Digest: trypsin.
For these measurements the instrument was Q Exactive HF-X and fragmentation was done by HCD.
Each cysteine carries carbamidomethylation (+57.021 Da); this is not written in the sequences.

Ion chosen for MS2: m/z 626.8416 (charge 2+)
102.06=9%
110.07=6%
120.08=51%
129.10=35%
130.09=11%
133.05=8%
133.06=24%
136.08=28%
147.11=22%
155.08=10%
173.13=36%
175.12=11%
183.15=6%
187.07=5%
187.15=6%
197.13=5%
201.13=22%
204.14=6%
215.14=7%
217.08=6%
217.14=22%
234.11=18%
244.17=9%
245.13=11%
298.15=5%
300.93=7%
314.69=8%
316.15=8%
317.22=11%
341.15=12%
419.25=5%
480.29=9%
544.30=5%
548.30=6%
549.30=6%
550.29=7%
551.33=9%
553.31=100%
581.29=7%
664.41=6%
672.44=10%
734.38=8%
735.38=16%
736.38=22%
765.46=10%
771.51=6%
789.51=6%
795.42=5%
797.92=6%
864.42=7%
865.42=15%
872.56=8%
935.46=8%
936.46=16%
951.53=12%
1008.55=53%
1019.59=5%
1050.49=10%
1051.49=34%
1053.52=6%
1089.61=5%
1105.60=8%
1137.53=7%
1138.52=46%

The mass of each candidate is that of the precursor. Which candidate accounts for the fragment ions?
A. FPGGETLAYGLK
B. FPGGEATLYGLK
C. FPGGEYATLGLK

A
Matches among the b and y ions: 12 for A, 10 for B and 9 for C.

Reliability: 99%
Annotation: 147.11 y1, 317.22 y3, 480.29 y4, 551.33 y5, 664.41 y6, 765.46 y7, 951.53 y9, 1008.55 y10, 1105.60 y11, 553.31 y11++, 245.13 b2, 936.46 b9, 129.10 y1-H2O, 130.09 y1-NH3, 544.30 y11-H2O++, 217.14 a2, 155.08 internal PG, 187.07 internal GE, 187.15 internal TL-CO, 197.13 internal TL-H2O, 215.14 internal TL, 341.15 internal PGGE, 102.06 Imm-E, 120.08 Imm-F, 136.08 Imm-Y
Likely interfering peptide: YGCTVVIEALK, 2+, precursor 626.84. Ions: 672.44 y6, 771.51 y7, 872.56 y8, 1089.61 y10